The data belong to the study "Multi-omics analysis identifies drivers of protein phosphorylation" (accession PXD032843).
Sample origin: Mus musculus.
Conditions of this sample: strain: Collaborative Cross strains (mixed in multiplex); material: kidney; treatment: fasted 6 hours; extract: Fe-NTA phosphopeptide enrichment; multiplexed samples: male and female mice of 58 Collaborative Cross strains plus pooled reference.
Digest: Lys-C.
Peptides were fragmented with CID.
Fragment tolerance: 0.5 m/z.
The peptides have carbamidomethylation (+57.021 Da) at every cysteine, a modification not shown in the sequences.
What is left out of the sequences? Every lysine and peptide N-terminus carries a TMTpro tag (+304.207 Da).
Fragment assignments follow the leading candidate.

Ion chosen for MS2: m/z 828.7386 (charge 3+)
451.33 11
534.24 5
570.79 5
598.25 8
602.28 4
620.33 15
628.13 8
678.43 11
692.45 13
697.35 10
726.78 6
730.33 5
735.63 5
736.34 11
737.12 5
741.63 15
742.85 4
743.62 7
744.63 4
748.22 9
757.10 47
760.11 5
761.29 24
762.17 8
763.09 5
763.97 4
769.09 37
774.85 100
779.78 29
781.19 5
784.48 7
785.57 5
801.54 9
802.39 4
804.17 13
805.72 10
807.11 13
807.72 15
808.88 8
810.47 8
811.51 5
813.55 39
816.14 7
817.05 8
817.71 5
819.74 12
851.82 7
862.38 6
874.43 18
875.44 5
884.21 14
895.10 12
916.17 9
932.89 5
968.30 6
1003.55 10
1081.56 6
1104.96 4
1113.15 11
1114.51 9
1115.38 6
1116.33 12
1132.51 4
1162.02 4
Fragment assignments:
y1	451.33
y2	598.25
y3	761.29
y4	874.43
y5	1003.55
y9^2	736.34
y13^2	932.89
b3	620.33
b11^2	741.63
b12^2	805.72
b13^2	862.38
y13-H3PO4^2	884.21
b3-H2O	602.28
b9-H3PO4	1132.51
b12-H3PO4^2	757.10
b13-H3PO4^2	813.55
b14-H3PO4^2	895.10
y8^2 or b11-H3PO4^2	692.45
y3 M+1	762.17
y4 M+1	875.44
Match: SLDGAS(+79.97)VSENHEIYM(+15.99)K
Conf.: moderate
Alternative assignments: SLDGASVS(+79.97)ENHEIYM(+15.99)K (very weak)
The doubt is over which residue is modified.